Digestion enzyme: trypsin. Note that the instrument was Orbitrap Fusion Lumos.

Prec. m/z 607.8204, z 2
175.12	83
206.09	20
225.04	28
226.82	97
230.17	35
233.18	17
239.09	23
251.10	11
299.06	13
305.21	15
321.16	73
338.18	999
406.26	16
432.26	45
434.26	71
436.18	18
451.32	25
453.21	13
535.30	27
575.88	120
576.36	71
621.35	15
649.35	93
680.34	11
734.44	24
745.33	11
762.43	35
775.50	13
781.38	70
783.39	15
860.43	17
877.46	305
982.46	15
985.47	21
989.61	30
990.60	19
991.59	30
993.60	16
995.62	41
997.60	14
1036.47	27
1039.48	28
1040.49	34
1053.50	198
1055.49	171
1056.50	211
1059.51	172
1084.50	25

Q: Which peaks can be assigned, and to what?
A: 175.12 = y(1)+ +R; 338.18 = y(2)+ +Y; 453.21 = y(3)+ +D; 680.34 = y(5)+ +NI; 781.38 = y(6)+ +T; 434.26 = b(1)+ +(tmtpro)-E; 535.30 = b(2)+ +T; 649.35 = b(3)+ +N; 762.43 = b(4)+ +I; 877.46 = b(5)+ +D; 321.16 = y(2)-NH3+; 436.18 = y(3)-NH3+; 860.43 = b(5)-NH3+; 406.26 = a(1)+; 621.35 = a(3)+; 734.44 = a(4)+; 305.21 = whole tag

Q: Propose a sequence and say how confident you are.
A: (tmtpro)-ETNIDYR (secure, 99%)